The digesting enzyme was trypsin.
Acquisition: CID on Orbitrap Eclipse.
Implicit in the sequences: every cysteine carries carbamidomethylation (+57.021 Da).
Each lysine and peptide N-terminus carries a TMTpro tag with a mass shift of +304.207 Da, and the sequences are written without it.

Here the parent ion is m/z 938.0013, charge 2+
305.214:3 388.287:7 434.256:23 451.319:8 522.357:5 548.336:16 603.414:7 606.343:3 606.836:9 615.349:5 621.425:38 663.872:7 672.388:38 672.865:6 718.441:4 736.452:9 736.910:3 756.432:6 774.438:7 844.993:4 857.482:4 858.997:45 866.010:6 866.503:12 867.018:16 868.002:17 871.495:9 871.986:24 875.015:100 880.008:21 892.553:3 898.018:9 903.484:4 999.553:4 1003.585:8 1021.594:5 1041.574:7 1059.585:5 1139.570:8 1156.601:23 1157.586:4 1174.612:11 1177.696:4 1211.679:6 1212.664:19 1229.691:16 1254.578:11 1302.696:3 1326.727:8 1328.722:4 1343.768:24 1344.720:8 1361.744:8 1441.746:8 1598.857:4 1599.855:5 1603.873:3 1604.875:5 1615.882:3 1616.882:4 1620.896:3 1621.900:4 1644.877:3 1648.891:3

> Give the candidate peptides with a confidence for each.
EPS[Phospho]RERDVAK 99%

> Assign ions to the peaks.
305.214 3 cleaved tag
388.287 7 n/a
434.256 23 b1
451.319 8 y1
522.357 5 y2
548.336 16 n/a
603.414 7 y3-H2O
606.343 3 n/a
606.836 9 n/a
615.349 5 n/a
621.425 38 y3
663.872 7 n/a
672.388 38 y9-H3PO4 2+
672.865 6 n/a
718.441 4 y4-H2O
736.452 9 y4
736.910 3 n/a
756.432 6 b4-H3PO4
774.438 7 n/a
844.993 4 n/a
857.482 4 n/a
858.997 45 n/a
866.010 6 n/a
866.503 12 n/a
867.018 16 n/a
868.002 17 n/a
871.495 9 n/a
871.986 24 n/a
875.015 100 n/a
880.008 21 n/a
892.553 3 y5
898.018 9 n/a
903.484 4 n/a
999.553 4 n/a
1003.585 8 y6-H2O
1021.594 5 y6
1041.574 7 b6-H3PO4
1059.585 5 n/a
1139.570 8 n/a
1156.601 23 b7-H3PO4
1157.586 4 n/a
1174.612 11 n/a
1177.696 4 y7
1211.679 6 n/a
1212.664 19 n/a
1229.691 16 n/a
1254.578 11 b7
1302.696 3 n/a
1326.727 8 n/a
1328.722 4 n/a
1343.768 24 y9-H3PO4
1344.720 8 n/a
1361.744 8 n/a
1441.746 8 y9
1598.857 4 n/a
1599.855 5 n/a
1603.873 3 n/a
1604.875 5 n/a
1615.882 3 n/a
1616.882 4 n/a
1620.896 3 n/a
1621.900 4 n/a
1644.877 3 n/a
1648.891 3 n/a

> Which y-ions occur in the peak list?
y1, y2, y3, y4, y5, y6, y7 and y9.

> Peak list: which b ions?
b1 and b7.